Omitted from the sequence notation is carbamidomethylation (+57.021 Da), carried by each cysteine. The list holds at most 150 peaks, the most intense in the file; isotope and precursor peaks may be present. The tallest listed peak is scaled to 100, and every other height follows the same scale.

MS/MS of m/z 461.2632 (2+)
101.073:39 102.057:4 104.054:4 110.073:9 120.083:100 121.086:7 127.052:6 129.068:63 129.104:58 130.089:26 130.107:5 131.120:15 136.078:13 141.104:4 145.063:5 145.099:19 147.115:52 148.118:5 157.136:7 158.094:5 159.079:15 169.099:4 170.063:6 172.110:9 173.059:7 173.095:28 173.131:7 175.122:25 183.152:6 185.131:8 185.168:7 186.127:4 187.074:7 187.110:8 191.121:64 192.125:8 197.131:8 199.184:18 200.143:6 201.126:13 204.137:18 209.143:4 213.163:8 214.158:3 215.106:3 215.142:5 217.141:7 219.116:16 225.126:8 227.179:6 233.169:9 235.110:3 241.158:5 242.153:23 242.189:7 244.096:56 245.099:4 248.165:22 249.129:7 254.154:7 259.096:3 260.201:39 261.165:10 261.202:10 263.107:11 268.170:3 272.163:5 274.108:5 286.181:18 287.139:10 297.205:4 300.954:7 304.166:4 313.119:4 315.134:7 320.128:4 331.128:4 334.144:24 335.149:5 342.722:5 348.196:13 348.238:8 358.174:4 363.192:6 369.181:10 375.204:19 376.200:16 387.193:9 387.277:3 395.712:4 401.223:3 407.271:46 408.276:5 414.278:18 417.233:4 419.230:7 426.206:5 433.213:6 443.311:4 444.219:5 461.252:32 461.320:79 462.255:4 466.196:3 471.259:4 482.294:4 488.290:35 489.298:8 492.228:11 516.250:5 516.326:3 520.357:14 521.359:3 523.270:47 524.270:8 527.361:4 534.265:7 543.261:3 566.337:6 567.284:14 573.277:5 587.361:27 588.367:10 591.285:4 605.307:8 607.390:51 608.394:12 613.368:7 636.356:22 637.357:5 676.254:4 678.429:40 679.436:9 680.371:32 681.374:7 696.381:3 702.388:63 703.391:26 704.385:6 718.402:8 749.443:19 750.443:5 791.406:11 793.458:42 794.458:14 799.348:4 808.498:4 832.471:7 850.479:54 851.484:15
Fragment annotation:
147.12: y1 +K
260.20: y2 +L
407.27: y3 +F
520.36: y4 +I
607.39: y5 +S
678.43: y6 +A
793.46: y7 +D
850.48: y8 +G
129.07: b2 +AG
244.10: b3 +D
315.13: b4 +A
129.10: y1-H2O
130.09: y1-NH3
242.19: y2-H2O
832.47: y8-H2O
417.23: y8-NH3++
101.07: a2
287.14: a4
254.15: int(ASI-H2O)
272.16: int(ASI)
274.11: int(DAS)
331.13: int(GDAS)
348.20: int(SIF)
387.19: int(DASI)
120.08: imm(F)
121.09: imm(F) 13C
130.11: y1-H2O 13C
148.12: y1 13C
245.10: b3 13C
261.20: y2 13C
408.28: y3 13C
521.36: y4 13C
608.39: y5 13C
679.44: y6 13C
794.46: y7 13C
851.48: y8 13C
First choice: AGDASIFLK (prob. 99%)
Modified residues: none; Precursor error: +16.4 ppm; Bonds covered: 8 of 8; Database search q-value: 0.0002; From protein: Ethanolamine ammonia-lyase large subunit (eutB, A0A1D2LK93); Protein positions: 446-454; Organism: Brochothrix thermosphacta; Neutral mass: 920.512 Da

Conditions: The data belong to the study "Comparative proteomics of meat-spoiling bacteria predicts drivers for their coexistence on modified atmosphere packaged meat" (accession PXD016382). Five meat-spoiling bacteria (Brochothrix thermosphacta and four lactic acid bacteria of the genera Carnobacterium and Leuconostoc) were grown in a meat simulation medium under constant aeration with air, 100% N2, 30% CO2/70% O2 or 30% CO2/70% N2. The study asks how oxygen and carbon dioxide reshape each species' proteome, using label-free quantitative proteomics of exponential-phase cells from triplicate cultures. Sample details: material: bacterial cells; medium: meat simulation medium; time: exponential growth phase. The protease here was trypsin. Run on Q Exactive HF-X, fragmented with HCD.